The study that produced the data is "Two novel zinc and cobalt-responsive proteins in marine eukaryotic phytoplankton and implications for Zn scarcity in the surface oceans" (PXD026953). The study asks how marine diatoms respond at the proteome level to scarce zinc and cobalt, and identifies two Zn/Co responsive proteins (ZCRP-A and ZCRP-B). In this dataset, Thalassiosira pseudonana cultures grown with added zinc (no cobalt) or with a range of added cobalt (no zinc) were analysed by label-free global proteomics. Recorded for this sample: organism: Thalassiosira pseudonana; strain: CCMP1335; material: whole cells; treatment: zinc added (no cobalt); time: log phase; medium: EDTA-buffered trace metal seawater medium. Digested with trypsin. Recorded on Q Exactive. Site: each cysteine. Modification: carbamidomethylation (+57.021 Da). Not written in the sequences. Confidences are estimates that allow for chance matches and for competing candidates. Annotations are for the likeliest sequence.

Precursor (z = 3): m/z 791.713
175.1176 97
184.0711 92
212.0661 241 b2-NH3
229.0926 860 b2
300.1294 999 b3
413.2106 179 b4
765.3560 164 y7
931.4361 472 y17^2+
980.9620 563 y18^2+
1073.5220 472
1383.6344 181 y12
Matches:
#1 NNAIVGNIGHFDNEIDMAGLMK [90%]
Modified residues: none
Chemical formula: C101H161N29O33S2
Calculated mass: 2372.1253 Da
From protein: Adenosylhomocysteinase (AHC3, B8C553)
Precursor neutral mass: 2372.117 Da
Residues whose order the peaks leave open: G6-H10, F11-I15, D16-K22